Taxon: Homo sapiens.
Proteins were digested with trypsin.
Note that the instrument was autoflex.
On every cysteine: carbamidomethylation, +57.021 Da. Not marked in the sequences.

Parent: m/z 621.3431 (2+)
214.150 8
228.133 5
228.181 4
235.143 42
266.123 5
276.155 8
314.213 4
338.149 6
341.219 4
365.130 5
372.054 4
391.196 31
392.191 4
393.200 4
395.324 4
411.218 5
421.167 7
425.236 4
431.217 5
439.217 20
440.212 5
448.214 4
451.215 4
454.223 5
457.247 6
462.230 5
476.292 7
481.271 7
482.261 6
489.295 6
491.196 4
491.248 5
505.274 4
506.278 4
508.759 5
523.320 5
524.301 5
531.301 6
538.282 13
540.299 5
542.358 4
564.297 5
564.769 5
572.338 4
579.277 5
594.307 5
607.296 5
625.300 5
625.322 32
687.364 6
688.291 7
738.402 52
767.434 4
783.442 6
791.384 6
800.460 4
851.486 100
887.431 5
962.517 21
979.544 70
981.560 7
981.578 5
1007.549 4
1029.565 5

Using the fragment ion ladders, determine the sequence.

From precursor m/z 621.3431 and charge 2+, the neutral mass comes to 1240.672 Da.

In the y series, reading runs from the C-terminus and begins at water plus a proton (19.018):
y2 276.155: +257.137 = a gap that may be E + K, or R + T (this step gives no order)
y3 439.217: +163.062 = Y
y4 538.282: +99.065 = V
y5 625.322: +87.040 = S
y6 738.402: +113.080 = L/I
y7 851.486: +113.084 = L/I
y8 979.544: +128.058 = Q
Last y -> MH+ (whole peptide): 262.13 = a gap that may be V + Y (this step gives no order)

Result: {262.13}QLLSVY{257.137}, incomplete where a mass is shown. L is written for L/I.

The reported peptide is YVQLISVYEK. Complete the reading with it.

YV weighs 262.132, for the gap of 262.13.
EK weighs 257.138, for the gap of 257.137.
Calculated mass 1240.670 Da; observed 1240.672 Da.

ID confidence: firm, 99%
Assigned peaks: 228.133 -> int(VQ) | 235.143 -> a2 | 276.155 -> y2 | 341.219 -> int(VQL) | 391.196 -> b3 | 439.217 -> y3 | 481.271 -> y8-H2O²⁺ | 531.301 -> y9-NH3²⁺ | 538.282 -> y4 | 625.322 -> y5 | 687.364 -> b6-NH3 | 738.402 -> y6 | 851.486 -> y7 | 962.517 -> y8-NH3 | 979.544 -> y8